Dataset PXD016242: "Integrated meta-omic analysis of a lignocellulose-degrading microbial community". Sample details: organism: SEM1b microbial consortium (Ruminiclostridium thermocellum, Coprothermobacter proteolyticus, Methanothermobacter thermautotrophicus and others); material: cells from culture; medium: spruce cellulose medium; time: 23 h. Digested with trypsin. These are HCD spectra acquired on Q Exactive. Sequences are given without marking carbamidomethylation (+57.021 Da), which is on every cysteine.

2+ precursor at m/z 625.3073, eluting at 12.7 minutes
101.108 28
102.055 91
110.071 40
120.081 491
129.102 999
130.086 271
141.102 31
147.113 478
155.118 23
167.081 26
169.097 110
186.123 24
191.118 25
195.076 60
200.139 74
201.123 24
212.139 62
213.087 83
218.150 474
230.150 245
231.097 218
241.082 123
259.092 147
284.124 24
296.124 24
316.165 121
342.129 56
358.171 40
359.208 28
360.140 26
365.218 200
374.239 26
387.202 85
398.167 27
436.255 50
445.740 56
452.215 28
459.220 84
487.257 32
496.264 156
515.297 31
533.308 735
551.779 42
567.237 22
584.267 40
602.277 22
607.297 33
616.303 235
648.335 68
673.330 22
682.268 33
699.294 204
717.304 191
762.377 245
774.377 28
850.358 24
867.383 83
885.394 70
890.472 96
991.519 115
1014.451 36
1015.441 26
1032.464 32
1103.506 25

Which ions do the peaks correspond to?
147.113  y1
218.150  y2
365.218  y3
436.255  y4
533.308  y5
648.335  y6
762.377  y7
890.472  y8
445.740  y8(2+)
991.519  y9
496.264  y9(2+)
259.092  b2
360.140  b3
602.277  b5
717.304  b6
885.394  b8
1032.464  b9
1103.506  b10
129.102  y1-18
130.086  y1-17
200.139  y2-18
201.123  y2-17
487.257  y9-18(2+)
551.779  y10-18(2+)
241.082  b2-18
342.129  b3-18
584.267  b5-18
699.294  b6-18
867.383  b8-18
1014.451  b9-18
1015.441  b9-17
102.055  a1
231.097  a2
616.303  parent-18(2+)
141.102  int(PA-28)
169.097  int(PA)
212.139  int(TK-18)
213.087  int(DP)
230.150  int(TK)
284.124  int(DPA)
316.165  int(PAF)
358.171  int(KND)
387.202  int(PAFA)
398.167  int(NDPA)
459.220  int(TKND)
101.108  imm(K)
120.081  imm(F)

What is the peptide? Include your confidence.
EETKNDPAFAK
Match confidence: firm

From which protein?
Phosphoglycerate kinase (pgk, A3DBQ0, Acetivibrio thermocellus), residues 126 to 136 (shared; other genes: 1).

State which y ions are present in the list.
y1, y2, y3, y4, y5, y6, y7, y8 and y9.

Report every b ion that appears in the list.
b2, b3, b5, b6, b8, b9 and b10.